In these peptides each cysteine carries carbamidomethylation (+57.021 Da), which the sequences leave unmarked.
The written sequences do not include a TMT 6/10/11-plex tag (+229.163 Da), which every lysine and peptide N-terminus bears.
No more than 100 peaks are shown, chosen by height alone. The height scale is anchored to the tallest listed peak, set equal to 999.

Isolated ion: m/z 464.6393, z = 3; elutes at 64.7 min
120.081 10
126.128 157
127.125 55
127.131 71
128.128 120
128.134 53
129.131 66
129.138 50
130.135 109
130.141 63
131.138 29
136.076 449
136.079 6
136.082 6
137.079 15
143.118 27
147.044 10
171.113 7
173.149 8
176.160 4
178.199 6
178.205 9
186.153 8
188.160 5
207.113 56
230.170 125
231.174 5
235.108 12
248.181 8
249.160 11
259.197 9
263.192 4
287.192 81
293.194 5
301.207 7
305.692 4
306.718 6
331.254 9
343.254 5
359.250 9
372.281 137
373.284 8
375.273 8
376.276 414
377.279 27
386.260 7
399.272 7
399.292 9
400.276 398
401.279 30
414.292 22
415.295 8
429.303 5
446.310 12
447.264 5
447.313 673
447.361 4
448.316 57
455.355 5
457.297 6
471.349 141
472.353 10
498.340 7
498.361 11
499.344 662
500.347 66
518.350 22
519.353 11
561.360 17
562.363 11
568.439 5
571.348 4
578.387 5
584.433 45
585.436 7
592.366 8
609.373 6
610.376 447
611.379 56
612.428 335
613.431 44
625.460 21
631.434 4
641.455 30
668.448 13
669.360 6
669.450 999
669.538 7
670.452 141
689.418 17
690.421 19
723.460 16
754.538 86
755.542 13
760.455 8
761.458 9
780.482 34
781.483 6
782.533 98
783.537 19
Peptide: GLVLGIYAK
Estimated confidence: 0.99
Theoretical neutral mass: 1390.8954 Da; Precursor mass error: +0.5 ppm; Explained intensity: 94%; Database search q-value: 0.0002; Species: Mus musculus
Fragment ions: y1 = 376.276, y2 = 447.313, y3 = 610.376, y3++ = 305.692, y4 = 723.460, y5 = 780.482, b1 = 287.192, b2 = 400.276, b3 = 499.344, b4 = 612.428, b5 = 669.450, b6 = 782.533, y1-NH3 = 359.250, y2-H2O = 429.303, y3-H2O = 592.366, a1 = 259.197, a2 = 372.281, a3 = 471.349, a4 = 584.433, a5 = 641.455, a6 = 754.538, internal LG-CO = 143.118, internal LG = 171.113, internal YA-CO = 207.113, internal YA = 235.108, imm Y = 136.076, tag ion = 230.170, tag reporter = 126.128, tag reporter = 127.125, tag reporter = 127.131, tag reporter = 128.128, tag reporter = 128.134, tag reporter = 129.131, tag reporter = 129.138, tag reporter = 130.135, tag reporter = 130.141, tag reporter = 131.138, imm Y 13C = 137.079, tag ion 13C = 231.174, a2 13C = 373.284, y1 13C = 377.279, b2 13C = 401.279, y2 13C = 448.316, a3 13C = 472.353, b3 13C = 500.347, a4 13C = 585.436, y3 13C = 611.379, b4 13C = 613.431, b5 13C = 670.452, a6 13C = 755.542, y5 13C = 781.483, b6 13C = 783.537

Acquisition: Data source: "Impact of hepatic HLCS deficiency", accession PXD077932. The sample was obtained from Mus musculus. Sample conditions: run type: fraction series; material: liver; genotype: Hlcs floxed; time: 24 h fasted; tmt mix: eGFP-injected control and iCre-injected Hlcs liver knockout; fraction: 24. Digestion of the proteins employed trypsin. The measurements used Orbitrap Fusion Lumos as the mass spectrometer and HCD for fragmentation.